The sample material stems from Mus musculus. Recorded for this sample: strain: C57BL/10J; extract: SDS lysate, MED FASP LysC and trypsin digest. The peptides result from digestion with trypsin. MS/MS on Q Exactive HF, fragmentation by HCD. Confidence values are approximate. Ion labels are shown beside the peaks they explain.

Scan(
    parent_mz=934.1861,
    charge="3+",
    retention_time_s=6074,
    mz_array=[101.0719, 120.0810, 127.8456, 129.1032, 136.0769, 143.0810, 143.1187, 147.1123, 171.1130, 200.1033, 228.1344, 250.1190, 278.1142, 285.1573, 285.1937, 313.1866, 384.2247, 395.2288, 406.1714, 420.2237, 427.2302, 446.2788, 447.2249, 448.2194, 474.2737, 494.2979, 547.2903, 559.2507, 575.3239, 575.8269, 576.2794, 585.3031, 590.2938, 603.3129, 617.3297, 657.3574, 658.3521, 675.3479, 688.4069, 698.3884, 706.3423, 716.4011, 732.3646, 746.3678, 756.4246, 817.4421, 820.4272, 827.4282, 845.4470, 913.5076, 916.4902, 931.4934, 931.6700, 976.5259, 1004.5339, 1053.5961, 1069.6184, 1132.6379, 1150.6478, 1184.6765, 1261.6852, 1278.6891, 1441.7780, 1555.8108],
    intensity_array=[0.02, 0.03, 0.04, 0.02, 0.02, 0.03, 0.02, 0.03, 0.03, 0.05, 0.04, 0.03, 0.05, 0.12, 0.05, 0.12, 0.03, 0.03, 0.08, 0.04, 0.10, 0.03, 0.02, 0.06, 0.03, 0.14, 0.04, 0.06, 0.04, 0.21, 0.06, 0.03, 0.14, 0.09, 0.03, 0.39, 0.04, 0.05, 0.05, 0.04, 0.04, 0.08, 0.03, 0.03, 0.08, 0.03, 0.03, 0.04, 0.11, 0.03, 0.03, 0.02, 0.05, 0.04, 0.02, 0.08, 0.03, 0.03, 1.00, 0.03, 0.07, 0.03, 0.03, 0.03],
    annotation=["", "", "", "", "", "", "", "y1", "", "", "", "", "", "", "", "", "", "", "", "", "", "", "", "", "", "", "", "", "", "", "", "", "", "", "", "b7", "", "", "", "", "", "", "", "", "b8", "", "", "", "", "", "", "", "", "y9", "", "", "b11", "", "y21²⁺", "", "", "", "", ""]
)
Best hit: VVTSGGRVLTVTAVQENLMSALAEARK
P(correct): 0.60
Precursor neutral mass: 2799.536 Da